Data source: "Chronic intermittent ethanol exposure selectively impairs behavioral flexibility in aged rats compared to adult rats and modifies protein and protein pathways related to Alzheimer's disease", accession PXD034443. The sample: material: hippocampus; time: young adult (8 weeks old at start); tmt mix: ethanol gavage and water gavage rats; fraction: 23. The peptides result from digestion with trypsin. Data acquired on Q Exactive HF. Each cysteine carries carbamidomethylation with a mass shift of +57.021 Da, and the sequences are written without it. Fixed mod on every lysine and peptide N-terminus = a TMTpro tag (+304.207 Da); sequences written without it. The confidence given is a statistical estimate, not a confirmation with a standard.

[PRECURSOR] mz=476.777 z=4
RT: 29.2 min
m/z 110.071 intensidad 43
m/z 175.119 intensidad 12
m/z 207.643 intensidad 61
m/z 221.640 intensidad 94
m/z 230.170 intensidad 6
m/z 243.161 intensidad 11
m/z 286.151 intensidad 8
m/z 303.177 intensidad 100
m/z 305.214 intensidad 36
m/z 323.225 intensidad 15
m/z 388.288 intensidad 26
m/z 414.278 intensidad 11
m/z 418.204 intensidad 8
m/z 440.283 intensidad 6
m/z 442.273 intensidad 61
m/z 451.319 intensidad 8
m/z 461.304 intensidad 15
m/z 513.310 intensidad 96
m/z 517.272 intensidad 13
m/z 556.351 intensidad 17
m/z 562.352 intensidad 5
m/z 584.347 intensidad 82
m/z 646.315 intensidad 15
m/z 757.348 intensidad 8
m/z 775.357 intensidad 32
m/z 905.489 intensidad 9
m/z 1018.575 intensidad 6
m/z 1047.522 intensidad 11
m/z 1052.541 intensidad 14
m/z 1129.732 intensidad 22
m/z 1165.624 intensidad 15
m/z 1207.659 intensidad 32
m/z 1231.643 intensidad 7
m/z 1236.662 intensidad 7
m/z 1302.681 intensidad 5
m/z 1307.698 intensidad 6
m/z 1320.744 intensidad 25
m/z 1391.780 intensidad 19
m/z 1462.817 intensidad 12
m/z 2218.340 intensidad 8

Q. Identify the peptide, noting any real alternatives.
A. HAALKEEVDQR
Certainty: confident, 99%

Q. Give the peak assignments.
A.
* 110.071 = imm H
* 175.119 = y1
* 221.640 = b1^2
* 286.151 = y2-NH3
* 303.177 = y2
* 305.214 = cleaved tag
* 414.278 = a1
* 418.204 = y3
* 442.273 = b1
* 513.310 = b2
* 517.272 = y4
* 556.351 = a3
* 562.352 = internal KE
* 584.347 = b3
* 646.315 = y5
* 757.348 = y6-H2O
* 775.357 = y6
* 1129.732 = b5
* 1207.659 = y7
* 1320.744 = y8
* 1391.780 = y9
* 1462.817 = y10

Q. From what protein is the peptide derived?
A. Spectrin, beta, non-erythrocytic 4 (Sptbn4, A0A0G2K677), residues 1176 to 1186; it is shared, with other genes numbering 1.